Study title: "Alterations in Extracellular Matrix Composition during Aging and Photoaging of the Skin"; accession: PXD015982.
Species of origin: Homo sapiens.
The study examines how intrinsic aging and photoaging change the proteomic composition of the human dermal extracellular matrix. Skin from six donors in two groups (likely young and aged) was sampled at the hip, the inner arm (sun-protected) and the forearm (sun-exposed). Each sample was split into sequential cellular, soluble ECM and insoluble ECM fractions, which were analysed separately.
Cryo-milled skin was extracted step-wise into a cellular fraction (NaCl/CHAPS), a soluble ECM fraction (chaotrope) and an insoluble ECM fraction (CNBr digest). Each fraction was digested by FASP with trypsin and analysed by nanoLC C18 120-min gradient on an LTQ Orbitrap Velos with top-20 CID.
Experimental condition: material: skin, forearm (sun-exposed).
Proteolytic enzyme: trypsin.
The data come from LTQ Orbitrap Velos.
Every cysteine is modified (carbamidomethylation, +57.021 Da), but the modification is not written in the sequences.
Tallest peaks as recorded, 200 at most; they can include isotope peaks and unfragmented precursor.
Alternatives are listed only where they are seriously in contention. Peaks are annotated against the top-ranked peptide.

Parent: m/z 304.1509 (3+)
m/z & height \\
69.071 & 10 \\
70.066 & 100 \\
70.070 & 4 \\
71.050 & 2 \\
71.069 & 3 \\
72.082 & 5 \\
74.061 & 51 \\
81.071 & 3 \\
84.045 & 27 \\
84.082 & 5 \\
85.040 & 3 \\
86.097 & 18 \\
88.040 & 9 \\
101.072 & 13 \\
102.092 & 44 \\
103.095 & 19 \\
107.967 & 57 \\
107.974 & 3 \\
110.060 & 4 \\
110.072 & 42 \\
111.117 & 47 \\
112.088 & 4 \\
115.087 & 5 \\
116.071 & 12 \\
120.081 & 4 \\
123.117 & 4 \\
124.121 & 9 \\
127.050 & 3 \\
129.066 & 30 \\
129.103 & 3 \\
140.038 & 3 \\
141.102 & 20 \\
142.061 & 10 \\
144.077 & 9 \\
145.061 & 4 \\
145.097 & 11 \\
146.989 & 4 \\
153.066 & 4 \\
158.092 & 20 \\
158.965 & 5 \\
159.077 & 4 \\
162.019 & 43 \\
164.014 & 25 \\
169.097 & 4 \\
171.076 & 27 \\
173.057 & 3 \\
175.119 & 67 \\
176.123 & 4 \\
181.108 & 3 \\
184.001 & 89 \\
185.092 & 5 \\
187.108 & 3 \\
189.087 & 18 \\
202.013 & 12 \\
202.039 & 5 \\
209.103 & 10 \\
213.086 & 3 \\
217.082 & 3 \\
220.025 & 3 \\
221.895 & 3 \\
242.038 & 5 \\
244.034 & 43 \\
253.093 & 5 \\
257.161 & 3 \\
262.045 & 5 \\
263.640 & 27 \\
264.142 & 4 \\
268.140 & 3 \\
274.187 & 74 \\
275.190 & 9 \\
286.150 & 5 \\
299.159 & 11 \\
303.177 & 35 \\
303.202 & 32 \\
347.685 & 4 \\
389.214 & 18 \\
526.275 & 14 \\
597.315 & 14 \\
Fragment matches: 175.119 is y1 +R | 274.187 is y2 +V | 389.214 is y3 +D | 526.275 is y4 +H | 263.640 is y4++ | 597.315 is y5 +A | 299.159 is y5++ | 347.685 is y6++ +P | 217.082 is b2 +TD | 158.092 is y1-NH3 | 257.161 is y2-NH3 | 74.061 is a1 | 189.087 is a2 | 141.102 is internal PA-CO | 169.097 is internal PA | 181.108 is internal AH-CO | 185.092 is internal DP-CO | 209.103 is internal AH | 213.086 is internal DP | 253.093 is internal HD | 70.066 is imm(P) | 72.082 is imm(V) | 88.040 is imm(D) | 110.072 is imm(H) | 112.088 is imm(R-NH3) | 71.069 is imm(P) M+1 | 176.123 is y1 M+1 | 264.142 is y4++ M+1 | 275.190 is y2 M+1
Proposed sequence: TDPAHDVR (prob. 99%)
Formula: C37H59N13O14
Precursor error: +0.5 ppm
Explained intensity: 43%
Bonds covered: 6 of 7
Measured neutral mass: 909.431 Da
Order taken from the database: T1-D2